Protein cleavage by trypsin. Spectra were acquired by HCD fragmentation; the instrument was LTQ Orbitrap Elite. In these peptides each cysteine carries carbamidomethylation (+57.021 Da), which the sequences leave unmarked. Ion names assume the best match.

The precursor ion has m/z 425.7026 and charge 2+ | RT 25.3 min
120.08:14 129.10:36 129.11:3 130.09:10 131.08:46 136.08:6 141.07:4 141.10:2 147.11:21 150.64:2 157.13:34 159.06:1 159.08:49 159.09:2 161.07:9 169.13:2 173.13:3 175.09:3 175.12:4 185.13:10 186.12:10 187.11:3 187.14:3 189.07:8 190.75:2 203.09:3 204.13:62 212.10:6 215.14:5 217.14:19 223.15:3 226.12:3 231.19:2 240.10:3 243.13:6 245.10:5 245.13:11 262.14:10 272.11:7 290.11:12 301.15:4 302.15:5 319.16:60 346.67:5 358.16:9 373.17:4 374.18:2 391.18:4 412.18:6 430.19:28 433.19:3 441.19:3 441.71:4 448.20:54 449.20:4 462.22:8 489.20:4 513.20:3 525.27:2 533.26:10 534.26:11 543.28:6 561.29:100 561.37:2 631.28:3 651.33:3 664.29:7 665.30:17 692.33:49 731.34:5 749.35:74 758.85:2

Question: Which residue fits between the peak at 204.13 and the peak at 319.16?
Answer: With a residue mass of 115.03, aspartate (D) matches the gap of 115.03.

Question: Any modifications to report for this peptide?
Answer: None.

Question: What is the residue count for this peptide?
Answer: Peptide length = 8 residues.

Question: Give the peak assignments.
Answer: y1 +K = 147.11, y2 +G = 204.13, y3 +D = 319.16, y4 +E = 448.20, y5 +L = 561.29, y6 +M = 692.33, y6++ = 346.67, y7 +G = 749.35, b2 +TG = 159.08, b3 +M = 290.11, y1-H2O = 129.10, y1-NH3 = 130.09, y2-H2O = 186.12, y2-NH3 = 187.11, y3-H2O = 301.15, y4-H2O = 430.19, y5-H2O = 543.28, y7-H2O = 731.34, b2-H2O = 141.07, b3-H2O = 272.11, a2 = 131.08, int. GM-CO = 161.07, int. GM = 189.07, int. LE-CO = 215.14, int. ML-CO = 217.14, int. LE = 243.13, int. ML = 245.13, int. GML = 302.15, int. LED = 358.16, int. MLED = 489.20

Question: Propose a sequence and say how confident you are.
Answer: TGMLEDGK, very high, 99%

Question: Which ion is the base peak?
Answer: At m/z 561.29: y5, corresponding to the last 5 residues (LEDGK), charge 1+.

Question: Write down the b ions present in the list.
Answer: b2 and b3.

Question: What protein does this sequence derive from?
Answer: Peptidyl-prolyl cis-trans isomerase FKBP1A (FKBP1A, P62942), residues 28 to 35 (shared; other genes: 1).

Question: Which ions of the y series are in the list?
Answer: y1, y2, y3, y4, y5, y6 and y7.